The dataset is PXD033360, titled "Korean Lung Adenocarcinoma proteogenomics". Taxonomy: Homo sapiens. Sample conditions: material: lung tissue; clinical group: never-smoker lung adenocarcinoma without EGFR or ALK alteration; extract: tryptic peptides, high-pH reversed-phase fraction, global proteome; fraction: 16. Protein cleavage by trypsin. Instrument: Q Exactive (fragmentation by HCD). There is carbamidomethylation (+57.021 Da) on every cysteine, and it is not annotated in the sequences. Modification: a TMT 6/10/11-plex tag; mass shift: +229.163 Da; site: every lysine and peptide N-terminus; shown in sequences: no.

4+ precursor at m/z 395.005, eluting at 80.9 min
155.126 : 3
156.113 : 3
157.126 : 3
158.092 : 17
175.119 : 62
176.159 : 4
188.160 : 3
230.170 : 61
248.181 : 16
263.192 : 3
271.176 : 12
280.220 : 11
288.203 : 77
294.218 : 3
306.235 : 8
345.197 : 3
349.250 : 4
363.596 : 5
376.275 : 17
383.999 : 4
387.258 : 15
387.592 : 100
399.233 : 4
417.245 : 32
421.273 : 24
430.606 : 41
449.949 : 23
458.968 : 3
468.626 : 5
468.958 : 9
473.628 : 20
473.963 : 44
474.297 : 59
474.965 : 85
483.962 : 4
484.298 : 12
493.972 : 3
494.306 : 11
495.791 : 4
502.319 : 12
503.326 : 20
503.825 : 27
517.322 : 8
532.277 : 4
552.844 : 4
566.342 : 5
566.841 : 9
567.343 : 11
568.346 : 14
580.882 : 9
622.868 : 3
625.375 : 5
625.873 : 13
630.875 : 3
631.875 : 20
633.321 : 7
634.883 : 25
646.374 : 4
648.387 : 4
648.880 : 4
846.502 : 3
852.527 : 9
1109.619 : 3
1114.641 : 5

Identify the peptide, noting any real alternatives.
KKTDELR
Est. probability: 99%
Other candidates: none

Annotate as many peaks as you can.
158.092	y1-NH3
175.119	y1
230.170	intact tag
271.176	y2-NH3
288.203	y2
294.218	b1^2
349.250	b3^3
387.592	b4^3
399.233	y3-H2O
417.245	y3
430.606	b5^3
495.791	y6^2
532.277	y4
580.882	b4^2
633.321	y5

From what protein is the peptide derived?
Protein DEK (DEK, P35659), residues 101 to 107.

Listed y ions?
y1, y2, y3, y4, y5 and y6.